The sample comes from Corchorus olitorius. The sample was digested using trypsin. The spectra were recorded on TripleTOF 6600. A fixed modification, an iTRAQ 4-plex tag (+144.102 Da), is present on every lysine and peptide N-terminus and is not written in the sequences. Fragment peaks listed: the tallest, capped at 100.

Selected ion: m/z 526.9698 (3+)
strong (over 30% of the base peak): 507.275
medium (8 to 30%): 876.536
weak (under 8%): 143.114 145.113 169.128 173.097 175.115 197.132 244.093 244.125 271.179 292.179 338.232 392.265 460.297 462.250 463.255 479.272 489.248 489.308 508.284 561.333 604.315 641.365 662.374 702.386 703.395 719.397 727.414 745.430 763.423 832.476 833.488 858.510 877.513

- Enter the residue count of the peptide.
  Peptide length = 13 residues.

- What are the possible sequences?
  1. FTNPVLTTTATLR (99%)

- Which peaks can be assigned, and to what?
  145.113 is intact tag, 175.115 is y1, 197.132 is internal PV, 271.179 is y2-NH3, 292.179 is b1, 460.297 is y4, 479.272 is a3, 489.248 is b3-H2O, 507.275 is b3, 508.284 is b3 13C, 561.333 is y5, 604.315 is b4, 662.374 is y6, 703.395 is b5, 745.430 is y7-H2O, 763.423 is y7, 858.510 is y8-H2O, 876.536 is y8

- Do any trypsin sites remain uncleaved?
  Missed sites: 0.